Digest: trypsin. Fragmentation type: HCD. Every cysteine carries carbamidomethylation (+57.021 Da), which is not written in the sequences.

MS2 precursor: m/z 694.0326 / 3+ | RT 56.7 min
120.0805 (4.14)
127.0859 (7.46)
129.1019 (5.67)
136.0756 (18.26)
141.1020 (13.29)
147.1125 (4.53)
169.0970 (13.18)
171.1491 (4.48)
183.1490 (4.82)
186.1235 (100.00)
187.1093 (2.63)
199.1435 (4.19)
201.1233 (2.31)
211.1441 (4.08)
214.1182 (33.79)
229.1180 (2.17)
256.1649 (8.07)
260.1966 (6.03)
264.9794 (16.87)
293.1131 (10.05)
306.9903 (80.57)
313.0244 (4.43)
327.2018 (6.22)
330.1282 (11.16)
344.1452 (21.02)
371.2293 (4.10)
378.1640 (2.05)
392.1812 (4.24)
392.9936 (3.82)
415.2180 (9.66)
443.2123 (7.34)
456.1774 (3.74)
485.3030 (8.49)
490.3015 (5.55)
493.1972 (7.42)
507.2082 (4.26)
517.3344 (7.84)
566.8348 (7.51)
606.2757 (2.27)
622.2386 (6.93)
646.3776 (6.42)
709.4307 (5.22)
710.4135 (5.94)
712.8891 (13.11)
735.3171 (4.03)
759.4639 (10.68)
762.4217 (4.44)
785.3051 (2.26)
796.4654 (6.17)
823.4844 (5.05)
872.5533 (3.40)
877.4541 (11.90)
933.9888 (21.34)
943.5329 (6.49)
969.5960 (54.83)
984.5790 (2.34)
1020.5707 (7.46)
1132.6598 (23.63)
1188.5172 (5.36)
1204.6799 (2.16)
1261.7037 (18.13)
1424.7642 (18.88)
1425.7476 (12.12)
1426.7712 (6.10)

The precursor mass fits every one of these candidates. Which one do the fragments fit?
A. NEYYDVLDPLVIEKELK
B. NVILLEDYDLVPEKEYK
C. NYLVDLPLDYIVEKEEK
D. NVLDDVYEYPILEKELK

D: NVLDDVYEYPILEKELK. Matched fragment ions of the b and y series: 5 for A, 5 for B, 1 for C and 18 for D.

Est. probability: 0.99
Peak identities: y1 147.1125; y2 260.1966; y4 517.3344; y5 646.3776; y6 759.4639; y7 872.5533; y8 969.5960; y8²⁺ 485.3030; y9 1132.6598; y9²⁺ 566.8348; y10 1261.7037; y11 1424.7642; y11²⁺ 712.8891; y12²⁺ 762.4217; y14²⁺ 877.4541; y15²⁺ 933.9888; b2 214.1182; b3 327.2018; y1-H2O 129.1019; y3-H2O 371.2293; a2 186.1235; int PI-CO 183.1490; int LD-CO 201.1233; int PI 211.1441; int LD 229.1180; int YE 293.1131; int DDV 330.1282; int LDD 344.1452; int DVY 378.1640; int VYE 392.1812; int VLDD 443.2123; int YEY 456.1774; int DVYE 507.2082; Y immonium 136.0756